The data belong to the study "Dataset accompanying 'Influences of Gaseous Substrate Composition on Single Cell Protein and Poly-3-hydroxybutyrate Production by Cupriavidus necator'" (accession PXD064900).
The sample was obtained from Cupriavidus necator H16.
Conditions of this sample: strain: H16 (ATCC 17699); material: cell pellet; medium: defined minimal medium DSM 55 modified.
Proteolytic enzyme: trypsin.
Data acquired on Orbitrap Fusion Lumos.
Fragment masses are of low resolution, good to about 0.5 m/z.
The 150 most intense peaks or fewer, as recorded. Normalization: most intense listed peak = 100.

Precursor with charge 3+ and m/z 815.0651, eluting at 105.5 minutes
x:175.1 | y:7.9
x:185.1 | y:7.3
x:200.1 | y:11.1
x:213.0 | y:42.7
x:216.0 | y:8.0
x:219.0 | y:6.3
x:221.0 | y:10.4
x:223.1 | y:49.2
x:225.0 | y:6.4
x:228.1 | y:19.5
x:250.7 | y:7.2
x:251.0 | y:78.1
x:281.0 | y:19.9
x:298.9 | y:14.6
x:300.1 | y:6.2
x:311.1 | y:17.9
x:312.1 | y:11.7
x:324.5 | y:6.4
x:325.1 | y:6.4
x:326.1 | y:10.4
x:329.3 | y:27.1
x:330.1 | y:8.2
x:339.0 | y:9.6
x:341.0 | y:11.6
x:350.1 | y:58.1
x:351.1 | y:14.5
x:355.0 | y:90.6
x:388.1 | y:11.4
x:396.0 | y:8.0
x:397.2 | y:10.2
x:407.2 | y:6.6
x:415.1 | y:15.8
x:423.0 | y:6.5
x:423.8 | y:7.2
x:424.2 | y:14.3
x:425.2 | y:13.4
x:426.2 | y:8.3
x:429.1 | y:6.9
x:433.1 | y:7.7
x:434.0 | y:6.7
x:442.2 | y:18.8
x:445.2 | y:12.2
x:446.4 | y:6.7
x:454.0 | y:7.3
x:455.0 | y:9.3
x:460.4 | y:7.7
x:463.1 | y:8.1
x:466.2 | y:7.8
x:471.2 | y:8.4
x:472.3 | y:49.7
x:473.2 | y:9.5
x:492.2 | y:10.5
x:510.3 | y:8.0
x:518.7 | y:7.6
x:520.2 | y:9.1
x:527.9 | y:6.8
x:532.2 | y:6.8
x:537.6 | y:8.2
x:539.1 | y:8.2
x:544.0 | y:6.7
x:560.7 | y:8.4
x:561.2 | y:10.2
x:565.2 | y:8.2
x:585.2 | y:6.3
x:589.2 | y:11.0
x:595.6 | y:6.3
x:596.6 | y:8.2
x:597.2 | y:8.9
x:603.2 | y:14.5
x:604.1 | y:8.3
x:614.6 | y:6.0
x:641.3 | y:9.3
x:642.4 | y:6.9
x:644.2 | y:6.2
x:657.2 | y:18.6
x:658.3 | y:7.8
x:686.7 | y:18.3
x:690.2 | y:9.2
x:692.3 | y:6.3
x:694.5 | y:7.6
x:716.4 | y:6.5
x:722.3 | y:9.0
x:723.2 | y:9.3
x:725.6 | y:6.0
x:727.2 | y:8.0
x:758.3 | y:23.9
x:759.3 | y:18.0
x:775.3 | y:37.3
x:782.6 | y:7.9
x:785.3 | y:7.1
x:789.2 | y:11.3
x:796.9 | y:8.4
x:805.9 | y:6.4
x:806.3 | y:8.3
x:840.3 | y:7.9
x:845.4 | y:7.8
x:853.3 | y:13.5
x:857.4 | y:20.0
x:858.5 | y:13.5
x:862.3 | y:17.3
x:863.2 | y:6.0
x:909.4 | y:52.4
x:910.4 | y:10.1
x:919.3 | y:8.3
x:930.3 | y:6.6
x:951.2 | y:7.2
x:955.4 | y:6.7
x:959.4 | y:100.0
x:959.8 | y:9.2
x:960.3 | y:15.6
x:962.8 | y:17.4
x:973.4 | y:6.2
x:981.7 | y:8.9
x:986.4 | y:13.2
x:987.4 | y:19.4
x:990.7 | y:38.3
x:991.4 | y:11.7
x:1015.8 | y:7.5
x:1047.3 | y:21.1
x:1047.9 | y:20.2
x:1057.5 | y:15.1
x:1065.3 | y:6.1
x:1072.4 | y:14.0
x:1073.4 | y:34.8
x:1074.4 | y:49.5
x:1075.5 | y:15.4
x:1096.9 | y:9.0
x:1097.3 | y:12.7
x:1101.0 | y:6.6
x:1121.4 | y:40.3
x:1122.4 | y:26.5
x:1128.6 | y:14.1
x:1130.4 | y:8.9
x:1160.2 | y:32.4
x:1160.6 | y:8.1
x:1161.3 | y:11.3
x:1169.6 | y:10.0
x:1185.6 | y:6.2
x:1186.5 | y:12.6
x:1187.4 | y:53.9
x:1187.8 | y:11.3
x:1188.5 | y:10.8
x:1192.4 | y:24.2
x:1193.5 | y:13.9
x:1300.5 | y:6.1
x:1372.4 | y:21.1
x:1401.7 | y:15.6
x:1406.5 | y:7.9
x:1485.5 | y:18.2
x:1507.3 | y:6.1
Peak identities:
- y1, 175.1
- a2, 223.1
- b2, 251.0
- b3, 350.1
- b3 isotope, 351.1
- b4-H2O, 445.2
- b4, 463.1
- b5, 520.2
- y9++ or y4-NH3, 561.2
- b6-H2O, 589.2
- y15++, 862.3
- y7, 909.4
- y7 isotope, 910.4
- y16++ or b9-NH3, 919.3
- y18++, 990.7
- y19++, 1047.9
- y20++, 1096.9
- y9, 1121.4
- y9 isotope, 1122.4
- y10, 1192.4
- y10 isotope, 1193.5
- y12, 1406.5
Candidates:
1. SYVLGSLSETDVAPDPM(ox)SQFKR	probable, 90%
PTMs: oxidation on M17; Error: -0.1 ppm; Matched intensity: 23%; Cleavages seen: 10 of 21; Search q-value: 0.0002; Protein: Pyridoxine/pyridoxamine 5'-phosphate oxidase (pdxH, Q0K7Z0); Protein positions: 10-31; Taxon: Cupriavidus necator; Residues whose order the peaks leave open: S1-Y2, S6-L7, S8-T10, D11-V12, P14-D15, P16-K21